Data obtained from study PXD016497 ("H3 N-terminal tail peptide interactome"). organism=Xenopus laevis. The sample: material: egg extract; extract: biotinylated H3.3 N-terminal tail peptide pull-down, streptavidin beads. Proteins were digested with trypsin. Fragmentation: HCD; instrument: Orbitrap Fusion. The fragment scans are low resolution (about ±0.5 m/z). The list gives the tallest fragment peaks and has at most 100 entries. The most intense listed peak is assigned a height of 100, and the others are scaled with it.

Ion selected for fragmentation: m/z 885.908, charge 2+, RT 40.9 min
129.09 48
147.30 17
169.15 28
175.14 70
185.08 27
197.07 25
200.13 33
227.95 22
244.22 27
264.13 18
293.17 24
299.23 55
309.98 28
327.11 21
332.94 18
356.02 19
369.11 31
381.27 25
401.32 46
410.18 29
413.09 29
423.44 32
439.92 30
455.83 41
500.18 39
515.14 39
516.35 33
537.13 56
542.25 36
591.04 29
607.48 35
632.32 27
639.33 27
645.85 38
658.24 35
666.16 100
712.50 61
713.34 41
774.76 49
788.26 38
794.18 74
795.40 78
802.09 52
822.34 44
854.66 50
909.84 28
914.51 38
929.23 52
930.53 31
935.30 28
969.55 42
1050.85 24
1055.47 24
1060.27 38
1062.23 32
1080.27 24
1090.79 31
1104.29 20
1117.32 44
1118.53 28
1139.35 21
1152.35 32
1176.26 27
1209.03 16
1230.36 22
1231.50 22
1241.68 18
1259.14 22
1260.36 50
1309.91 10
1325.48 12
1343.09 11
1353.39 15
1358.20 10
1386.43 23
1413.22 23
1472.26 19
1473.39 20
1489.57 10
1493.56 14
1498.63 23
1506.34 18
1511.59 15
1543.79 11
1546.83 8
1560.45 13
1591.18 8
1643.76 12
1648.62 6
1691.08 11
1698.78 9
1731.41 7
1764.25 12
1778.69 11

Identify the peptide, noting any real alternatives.
1) NLANQLGC(+47.98)DKENTFR, probability 90%

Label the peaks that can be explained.
y5 666.16; y6 794.18; y1 175.14; y4 537.13; b3 299.23; y9 1117.32; y8 1060.27; a2 200.13; b4 413.09; y10 1230.36; b2 227.95

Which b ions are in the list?
b2, b3 and b4.

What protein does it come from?
LOC100101274 protein (cgl.2.L, Q5U4L0), residues 32 to 46; number of other genes with the same peptide: 2.

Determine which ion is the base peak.
At m/z 666.16: y5, corresponding to the last 5 residues (ENTFR), charge 1+.

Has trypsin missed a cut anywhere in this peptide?
Number missed: 1, directly after K10.